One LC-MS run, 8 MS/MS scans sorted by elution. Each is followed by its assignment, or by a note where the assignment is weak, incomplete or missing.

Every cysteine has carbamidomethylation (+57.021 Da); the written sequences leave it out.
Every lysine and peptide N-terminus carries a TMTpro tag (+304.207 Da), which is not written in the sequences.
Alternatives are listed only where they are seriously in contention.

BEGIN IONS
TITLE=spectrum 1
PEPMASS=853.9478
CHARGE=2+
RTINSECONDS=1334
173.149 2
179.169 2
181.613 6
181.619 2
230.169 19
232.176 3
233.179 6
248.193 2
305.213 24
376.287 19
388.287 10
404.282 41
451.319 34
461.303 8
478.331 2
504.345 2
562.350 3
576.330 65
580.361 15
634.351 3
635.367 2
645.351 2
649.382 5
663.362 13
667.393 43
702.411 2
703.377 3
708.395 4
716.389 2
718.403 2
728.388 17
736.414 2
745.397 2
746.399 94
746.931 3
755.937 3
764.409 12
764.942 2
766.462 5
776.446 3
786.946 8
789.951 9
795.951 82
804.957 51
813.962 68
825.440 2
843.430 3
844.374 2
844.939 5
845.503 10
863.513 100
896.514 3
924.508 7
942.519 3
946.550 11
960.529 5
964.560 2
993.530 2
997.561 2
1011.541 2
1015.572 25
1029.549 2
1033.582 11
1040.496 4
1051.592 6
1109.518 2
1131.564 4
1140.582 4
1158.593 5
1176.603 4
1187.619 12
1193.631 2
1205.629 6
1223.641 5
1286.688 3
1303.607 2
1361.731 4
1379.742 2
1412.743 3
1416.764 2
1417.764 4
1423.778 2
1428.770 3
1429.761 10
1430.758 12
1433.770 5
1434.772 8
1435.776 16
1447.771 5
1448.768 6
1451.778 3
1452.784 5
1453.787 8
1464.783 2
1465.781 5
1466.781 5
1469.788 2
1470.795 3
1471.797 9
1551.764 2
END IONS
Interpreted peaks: 451.319 = y1, 580.361 = y2, 667.393 = y3, 766.462 = y4, 863.513 = y5, 1131.564 = y7, 1303.607 = y9, 404.282 = b1, 461.303 = b2, 576.330 = b3, 663.362 = b4, 844.374 = b5, 1040.496 = b7, 562.350 = y2-H2O, 649.382 = y3-H2O, 845.503 = y5-H2O, 946.550 = y6-H3PO4, 1033.582 = y7-H3PO4, 1205.629 = y9-H3PO4, 645.351 = b4-H2O, 746.399 = b5-H3PO4, 942.519 = b7-H3PO4, 1029.549 = b8-H3PO4, 1109.518 = b8-H2O, 1158.593 = b9-H3PO4, 376.287 = a1, 635.367 = a4, 804.957 = parent-H3PO4²⁺, 844.939 = parent-H2O²⁺, 305.213 = tag ion
Plausible peptides:
#1 VGDST[Phospho]PVSEK [0.98]
Calculated monoisotopic mass: 1705.8785 Da
Error: +1.5 ppm
From protein: Golgi reassembly-stacking protein 2 (GORASP2, Q9H8Y8)
Protein positions: 429-438
Organism: Homo sapiens

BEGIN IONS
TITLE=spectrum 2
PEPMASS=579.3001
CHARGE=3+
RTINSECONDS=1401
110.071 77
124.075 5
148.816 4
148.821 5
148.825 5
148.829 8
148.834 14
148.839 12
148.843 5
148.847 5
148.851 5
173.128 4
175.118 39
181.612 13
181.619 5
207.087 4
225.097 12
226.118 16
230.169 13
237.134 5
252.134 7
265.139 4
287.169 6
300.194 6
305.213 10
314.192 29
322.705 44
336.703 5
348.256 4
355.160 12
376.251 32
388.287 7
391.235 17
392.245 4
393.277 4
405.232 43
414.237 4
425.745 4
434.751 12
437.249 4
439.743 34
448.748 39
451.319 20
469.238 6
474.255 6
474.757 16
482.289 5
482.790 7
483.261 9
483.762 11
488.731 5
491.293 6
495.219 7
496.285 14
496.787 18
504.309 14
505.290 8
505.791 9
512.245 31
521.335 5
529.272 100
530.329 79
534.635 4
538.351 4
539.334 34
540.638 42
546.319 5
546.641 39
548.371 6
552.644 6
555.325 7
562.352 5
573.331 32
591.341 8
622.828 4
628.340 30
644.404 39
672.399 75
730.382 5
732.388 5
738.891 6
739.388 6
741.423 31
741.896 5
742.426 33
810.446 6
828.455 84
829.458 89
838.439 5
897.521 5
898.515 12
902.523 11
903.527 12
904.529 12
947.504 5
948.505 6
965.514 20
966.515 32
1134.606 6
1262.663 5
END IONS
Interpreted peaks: 175.118 = y1, 529.272 = y4, 265.139 = y4²⁺, 628.340 = y5, 741.423 = y6, 828.455 = y7, 965.514 = y8, 483.261 = y8²⁺, 376.251 = b1, 504.309 = b2, 512.245 = y4-NH3, 810.446 = y7-H2O, 947.504 = y8-H2O, 474.255 = y8-H2O²⁺, 573.331 = b3-H3PO4, 672.399 = b4-H3PO4, 405.232 = b5-H3PO4²⁺, 448.748 = b6-H3PO4²⁺, 488.731 = b6-H2O²⁺, 505.290 = b7-H3PO4²⁺, 348.256 = a1, 207.087 = internal HS-H2O, 225.097 = internal HS, 226.118 = internal PQ, 237.134 = internal VH, 355.160 = internal PQE, 437.249 = internal VHSL, 110.071 = imm(H), 305.213 = tag ion, 474.757 = y8-H2O²⁺ 13C, 483.762 = y8²⁺ 13C, 505.791 = b7-H3PO4²⁺ 13C, 742.426 = y6 13C, 829.458 = y7 13C, 948.505 = y8-H2O 13C, 966.515 = y8 13C
Plausible peptides:
#1 AQS[Phospho]VHSLVPQER selected as M+1 [0.99]
Calculated monoisotopic mass: 1733.8786 Da
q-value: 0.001
From protein: Mitogen-activated protein kinase-binding protein 1 (MAPKBP1, O60336)
Protein positions: 1196-1207
Organism: Homo sapiens

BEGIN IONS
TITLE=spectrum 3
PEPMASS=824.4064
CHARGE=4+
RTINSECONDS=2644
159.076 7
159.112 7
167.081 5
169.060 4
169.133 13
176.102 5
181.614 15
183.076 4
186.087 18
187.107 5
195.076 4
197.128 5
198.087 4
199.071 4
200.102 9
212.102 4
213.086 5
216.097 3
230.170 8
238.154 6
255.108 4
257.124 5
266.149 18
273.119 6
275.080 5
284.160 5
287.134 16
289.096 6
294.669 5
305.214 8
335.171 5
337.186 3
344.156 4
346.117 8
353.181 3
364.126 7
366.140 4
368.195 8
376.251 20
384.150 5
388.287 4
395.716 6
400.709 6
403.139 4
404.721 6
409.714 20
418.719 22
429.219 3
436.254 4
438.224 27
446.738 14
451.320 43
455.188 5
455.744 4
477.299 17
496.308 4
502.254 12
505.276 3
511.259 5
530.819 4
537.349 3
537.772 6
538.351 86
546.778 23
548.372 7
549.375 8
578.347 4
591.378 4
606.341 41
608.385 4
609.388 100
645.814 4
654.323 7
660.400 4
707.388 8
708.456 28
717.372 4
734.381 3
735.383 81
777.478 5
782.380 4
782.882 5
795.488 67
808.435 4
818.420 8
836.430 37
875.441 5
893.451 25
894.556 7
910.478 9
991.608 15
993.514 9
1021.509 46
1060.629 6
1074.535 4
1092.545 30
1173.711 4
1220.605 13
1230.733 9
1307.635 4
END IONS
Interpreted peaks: 451.320 = y1, 538.351 = y2, 609.388 = y3, 708.456 = y4, 795.488 = y5, 894.556 = y6, 991.608 = y7, 496.308 = y7²⁺, 376.251 = b1, 477.299 = b2, 606.341 = b3, 735.383 = b4, 836.430 = b5, 893.451 = b6, 1021.509 = b7, 1092.545 = b8, 1220.605 = b9, 1307.635 = b10, 591.378 = y3-H2O, 777.478 = y5-H2O, 1060.629 = y8-H3PO4, 530.819 = y8-H3PO4²⁺, 1173.711 = y9-H3PO4, 1230.733 = y10-H3PO4, 717.372 = b4-H2O, 818.420 = b5-H2O, 875.441 = b6-H2O, 1074.535 = b8-H2O, 578.347 = a3, 707.388 = a4, 808.435 = a5, 993.514 = a7, 159.076 = internal TG, 159.112 = internal VS-CO, 169.133 = internal PV-CO, 186.087 = internal GQ, 187.107 = internal VS, 197.128 = internal PV, 198.087 = internal QS-H2O, 200.102 = internal QA, 216.097 = internal QS, 255.108 = internal QSG-H2O, 257.124 = internal GQA, 266.149 = internal PVS-H2O, 273.119 = internal QSG, 275.080 = internal NC, 284.160 = internal PVS, 287.134 = internal TGQ, 289.096 = internal CQ, 344.156 = internal AQSG, 346.117 = internal ANC, 364.126 = internal S[Phospho]PV, 403.139 = internal NCQ, 305.214 = tag ion
Plausible peptides:
#1 ATEETGQAQSGQANCQGLS[Phospho]PVSVASK selected as M+1 [0.98]
Calculated monoisotopic mass: 3292.5892 Da
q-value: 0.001
From protein: Zinc finger transcription factor Trps1 (TRPS1, Q9UHF7)
Protein positions: 160-185
Organism: Homo sapiens

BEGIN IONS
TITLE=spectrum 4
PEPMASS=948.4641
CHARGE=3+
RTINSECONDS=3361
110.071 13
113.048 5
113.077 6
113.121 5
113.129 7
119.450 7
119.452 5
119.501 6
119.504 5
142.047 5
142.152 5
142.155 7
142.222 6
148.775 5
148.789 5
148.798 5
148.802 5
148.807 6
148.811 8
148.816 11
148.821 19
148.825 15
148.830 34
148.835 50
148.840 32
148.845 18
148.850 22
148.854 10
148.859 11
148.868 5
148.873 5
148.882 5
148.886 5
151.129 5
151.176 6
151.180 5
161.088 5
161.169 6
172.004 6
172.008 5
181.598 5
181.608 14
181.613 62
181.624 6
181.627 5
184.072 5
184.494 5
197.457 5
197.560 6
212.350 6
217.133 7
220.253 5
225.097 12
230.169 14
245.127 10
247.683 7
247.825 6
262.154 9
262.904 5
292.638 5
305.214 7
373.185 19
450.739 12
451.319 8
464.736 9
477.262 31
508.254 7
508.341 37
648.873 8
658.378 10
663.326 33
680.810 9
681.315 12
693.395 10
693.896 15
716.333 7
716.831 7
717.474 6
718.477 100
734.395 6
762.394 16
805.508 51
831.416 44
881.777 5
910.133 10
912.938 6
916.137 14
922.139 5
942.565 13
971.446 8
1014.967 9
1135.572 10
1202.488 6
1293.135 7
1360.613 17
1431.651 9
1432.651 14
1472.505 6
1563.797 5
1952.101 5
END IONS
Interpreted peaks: 451.319 = y1, 508.341 = y2, 718.477 = y4, 805.508 = y5, 942.565 = y6, 693.395 = y10²⁺, 477.262 = b2, 663.326 = b4, 762.394 = b5, 648.873 = y9-H2O²⁺, 831.416 = b6-H3PO4, 1360.613 = b11-H3PO4, 1431.651 = b12-H3PO4, 734.395 = a5, 373.185 = internal PFQ, 110.071 = imm(H), 305.214 = tag ion, 693.896 = y10²⁺ 13C, 1432.651 = b12-H3PO4 13C
Plausible peptides:
#1 GDGEVS[Phospho]PSTEDAPFQHSPLGK [0.98]
Calculated monoisotopic mass: 2842.3672 Da
Error: +1.2 ppm
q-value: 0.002
From protein: Germinal-center associated nuclear protein (MCM3AP, O60318)
Protein positions: 522-542
Organism: Homo sapiens
Cleavage: one end was not made by the enzyme

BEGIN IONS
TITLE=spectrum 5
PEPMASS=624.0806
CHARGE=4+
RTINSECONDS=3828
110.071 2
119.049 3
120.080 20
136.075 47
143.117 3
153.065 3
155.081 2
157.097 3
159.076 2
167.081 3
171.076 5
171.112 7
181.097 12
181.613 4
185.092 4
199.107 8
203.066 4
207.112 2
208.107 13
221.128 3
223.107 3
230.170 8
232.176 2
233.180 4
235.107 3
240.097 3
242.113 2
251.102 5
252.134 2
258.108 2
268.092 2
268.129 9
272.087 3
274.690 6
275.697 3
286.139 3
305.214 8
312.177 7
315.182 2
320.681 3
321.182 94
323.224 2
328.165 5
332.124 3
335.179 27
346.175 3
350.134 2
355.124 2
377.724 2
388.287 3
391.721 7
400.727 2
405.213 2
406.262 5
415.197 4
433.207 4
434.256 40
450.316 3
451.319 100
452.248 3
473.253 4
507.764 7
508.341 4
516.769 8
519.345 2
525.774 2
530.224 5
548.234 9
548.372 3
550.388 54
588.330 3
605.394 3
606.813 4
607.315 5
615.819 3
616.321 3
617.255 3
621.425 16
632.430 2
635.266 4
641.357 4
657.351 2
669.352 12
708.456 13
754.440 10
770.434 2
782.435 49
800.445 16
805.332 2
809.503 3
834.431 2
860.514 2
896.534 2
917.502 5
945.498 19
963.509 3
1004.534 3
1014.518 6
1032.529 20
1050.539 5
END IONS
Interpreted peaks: 451.319 = y1, 550.388 = y2, 275.697 = y2²⁺, 621.425 = y3, 708.456 = y4, 809.503 = y5, 896.534 = y6, 434.256 = b1, 800.445 = b5, 963.509 = b6, 1050.539 = b7, 669.352 = b4-H2O, 782.435 = b5-H2O, 945.498 = b6-H2O, 1032.529 = b7-H2O, 406.262 = a1, 143.117 = internal AV-CO, 157.097 = internal SP-CO, 159.076 = internal SA, 167.081 = internal SP-H2O, 171.112 = internal AV, 181.097 = internal PT-H2O, 185.092 = internal SP, 199.107 = internal PT, 203.066 = internal SD, 207.112 = internal FS-CO, 223.107 = internal YS-CO, 235.107 = internal FS, 251.102 = internal YS, 268.129 = internal SPT-H2O, 286.139 = internal SPT, 328.165 = internal PTF-H2O, 332.124 = internal FSD-H2O, 346.175 = internal PTF, 350.134 = internal FSD, 433.207 = internal SPTF, 548.234 = internal PTFSD, 635.266 = internal PTFSDS, 120.080 = imm(F), 136.075 = imm(Y), 305.214 = tag ion
Plausible peptides:
#1 ES[Dehydrated]SPLYSPTFSDSTSAVK [0.45]
#2 ESS[Dehydrated]PLYSPTFSDSTSAVK [0.45]
The doubt is over which residue is modified.
From protein: Microtubule-associated protein 1B (MAP1B, P46821)
Protein positions: 1791-1808
Organism: Homo sapiens

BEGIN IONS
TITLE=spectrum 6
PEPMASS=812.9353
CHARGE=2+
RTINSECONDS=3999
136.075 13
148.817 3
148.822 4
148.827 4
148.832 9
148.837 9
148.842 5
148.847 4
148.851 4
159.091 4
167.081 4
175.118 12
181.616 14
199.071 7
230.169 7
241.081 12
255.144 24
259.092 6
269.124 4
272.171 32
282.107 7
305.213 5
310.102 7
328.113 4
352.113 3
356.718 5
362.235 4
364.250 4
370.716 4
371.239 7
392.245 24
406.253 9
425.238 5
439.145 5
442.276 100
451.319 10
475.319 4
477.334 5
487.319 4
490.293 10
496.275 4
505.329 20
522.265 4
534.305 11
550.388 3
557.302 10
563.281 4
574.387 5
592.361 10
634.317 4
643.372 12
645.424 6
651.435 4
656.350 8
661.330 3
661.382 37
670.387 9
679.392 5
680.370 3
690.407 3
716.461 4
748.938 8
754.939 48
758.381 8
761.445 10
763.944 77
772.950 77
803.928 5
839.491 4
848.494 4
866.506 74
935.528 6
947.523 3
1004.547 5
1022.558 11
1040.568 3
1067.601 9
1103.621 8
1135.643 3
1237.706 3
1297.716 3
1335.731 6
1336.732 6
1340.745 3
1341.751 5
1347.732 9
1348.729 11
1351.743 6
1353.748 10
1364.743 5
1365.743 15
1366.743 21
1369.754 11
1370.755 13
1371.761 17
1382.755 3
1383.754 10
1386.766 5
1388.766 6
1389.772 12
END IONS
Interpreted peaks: 175.118 = y1, 272.171 = y2, 371.239 = y3, 442.276 = y4, 557.302 = y5, 670.387 = y6, 866.506 = y8, 392.245 = b1, 505.329 = b2, 592.361 = b3, 255.144 = y2-NH3, 848.494 = y8-H2O, 935.528 = y9-H3PO4, 1022.558 = y10-H3PO4, 1135.643 = y11-H3PO4, 487.319 = b2-H2O, 661.382 = b4-H3PO4, 364.250 = a1, 477.334 = a2, 763.944 = parent-H3PO4²⁺, 803.928 = parent-H2O²⁺, 425.238 = internal PVLD, 496.275 = internal PVLDA, 305.213 = tag ion
Plausible peptides:
#1 SISS[Phospho]PVLDAVPR [0.99]
Calculated monoisotopic mass: 1623.8558 Da
Error: +0.2 ppm
From protein: Serine/arginine repetitive matrix protein 2 (SRRM2, Q9UQ35)
Protein positions: 1401-1412
Organism: Homo sapiens
Cleavage: one end was not made by the enzyme

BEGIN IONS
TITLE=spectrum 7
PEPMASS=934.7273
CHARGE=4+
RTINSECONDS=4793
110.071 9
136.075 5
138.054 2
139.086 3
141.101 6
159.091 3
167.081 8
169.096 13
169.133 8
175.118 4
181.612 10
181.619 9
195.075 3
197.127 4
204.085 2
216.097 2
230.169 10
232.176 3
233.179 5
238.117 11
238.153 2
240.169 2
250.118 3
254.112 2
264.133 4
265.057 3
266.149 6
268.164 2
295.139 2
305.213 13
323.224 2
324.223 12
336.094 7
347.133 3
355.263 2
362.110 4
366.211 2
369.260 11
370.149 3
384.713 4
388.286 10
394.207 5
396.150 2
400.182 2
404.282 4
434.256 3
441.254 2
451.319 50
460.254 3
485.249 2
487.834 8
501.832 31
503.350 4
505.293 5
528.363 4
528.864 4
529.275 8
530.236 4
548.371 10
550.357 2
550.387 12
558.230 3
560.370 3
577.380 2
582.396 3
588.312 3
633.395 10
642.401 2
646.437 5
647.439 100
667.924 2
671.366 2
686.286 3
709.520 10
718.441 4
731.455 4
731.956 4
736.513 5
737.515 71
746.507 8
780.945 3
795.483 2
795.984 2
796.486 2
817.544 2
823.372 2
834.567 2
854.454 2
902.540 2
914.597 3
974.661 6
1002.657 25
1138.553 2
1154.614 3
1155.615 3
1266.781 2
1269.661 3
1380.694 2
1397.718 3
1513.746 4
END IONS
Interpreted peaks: 451.319 = y1, 550.387 = y2, 647.439 = y3, 324.223 = y3²⁺, 746.507 = y4, 817.544 = y5, 914.597 = y6, 737.515 = b1, 369.260 = b1²⁺, 834.567 = b2, 1002.657 = b4, 501.832 = b4²⁺, 550.357 = b5²⁺, 633.395 = b7-H3PO4²⁺, 731.455 = b9-H3PO4²⁺, 795.483 = b10-H3PO4²⁺, 709.520 = a1, 974.661 = a4, 141.101 = internal PA-CO, 169.096 = internal PA, 169.133 = internal PV-CO, 197.127 = internal PV, 216.097 = internal QS, 265.057 = internal PS[Phospho], 266.149 = internal PPA, 268.164 = internal PAV, 336.094 = internal S[Phospho]PA, 362.110 = internal PPS[Phospho], 400.182 = internal PSTN, 460.254 = internal PPAPP, 558.230 = internal PPS[Phospho]PV, 686.286 = internal PPS[Phospho]PVQ, 159.091 = imm(W), 305.213 = tag ion, 731.956 = b9-H3PO4²⁺ 13C, 795.984 = b10-H3PO4²⁺ 13C, 796.486 = b10-H3PO4²⁺ 13C2
Plausible peptides:
#1 KPPAPPS[Phospho]PVQSQS[Phospho]PSTNWS[Phospho]PAVPVK [0.55]
#2 KPPAPPS[Phospho]PVQSQSPS[Phospho]TNWS[Phospho]PAVPVK [0.10]
#3 KPPAPPS[Phospho]PVQS[Phospho]QSPSTNWS[Phospho]PAVPVK [0.05]
#4 KPPAPPS[Phospho]PVQSQS[Phospho]PS[Phospho]TNWSPAVPVK [0.05]
#5 another sequence or form [0.25]
The doubt is over which residue is modified.

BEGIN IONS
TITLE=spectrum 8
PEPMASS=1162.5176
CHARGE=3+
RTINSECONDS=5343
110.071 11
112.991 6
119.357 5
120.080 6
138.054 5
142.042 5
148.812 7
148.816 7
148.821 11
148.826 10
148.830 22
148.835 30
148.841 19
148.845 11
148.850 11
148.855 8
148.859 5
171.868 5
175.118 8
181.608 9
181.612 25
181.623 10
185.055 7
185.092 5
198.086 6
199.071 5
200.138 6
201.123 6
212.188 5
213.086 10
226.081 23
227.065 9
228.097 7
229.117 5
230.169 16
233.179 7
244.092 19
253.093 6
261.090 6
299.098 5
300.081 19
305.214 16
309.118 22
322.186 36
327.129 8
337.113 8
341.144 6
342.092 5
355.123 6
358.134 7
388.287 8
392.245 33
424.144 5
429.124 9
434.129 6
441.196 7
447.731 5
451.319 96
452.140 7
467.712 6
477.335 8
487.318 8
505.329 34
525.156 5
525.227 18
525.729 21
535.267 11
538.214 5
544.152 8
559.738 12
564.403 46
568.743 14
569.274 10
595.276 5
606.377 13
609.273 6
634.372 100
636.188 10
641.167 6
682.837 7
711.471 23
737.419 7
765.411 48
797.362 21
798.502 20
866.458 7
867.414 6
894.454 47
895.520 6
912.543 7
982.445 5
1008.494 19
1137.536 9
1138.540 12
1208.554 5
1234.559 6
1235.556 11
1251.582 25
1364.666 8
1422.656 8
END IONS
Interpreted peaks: 175.118 = y1, 322.186 = y2, 867.414 = y7, 982.445 = y8, 535.267 = b2, 797.362 = b4, 467.712 = b5²⁺, 525.227 = b6²⁺, 568.743 = b7²⁺, 1235.556 = b8, 559.738 = b7-H2O²⁺, 609.273 = b8-H2O²⁺, 392.245 = a1, 110.071 = imm(H), 120.080 = imm(F), 305.214 = tag ion, 525.729 = b6²⁺ 13C
Plausible peptides:
#1 DDFDHDSVPDIDDICPENVDISETDFR selected as M+1 [0.90]
Calculated monoisotopic mass: 3483.5221 Da
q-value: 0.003
From protein: Thrombospondin-1 (THBS1, P07996)
Protein positions: 932-958
Organism: Homo sapiens

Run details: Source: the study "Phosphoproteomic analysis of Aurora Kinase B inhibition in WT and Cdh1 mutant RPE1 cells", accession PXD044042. The analysed material came from Homo sapiens. The sample: strain: RPE1; material: cells; tmt mix: wild type and Cdh1 mutant, barasertib and untreated. Enzymatic digestion was performed using trypsin. MS2 spectra: HCD, acquired on Orbitrap Eclipse.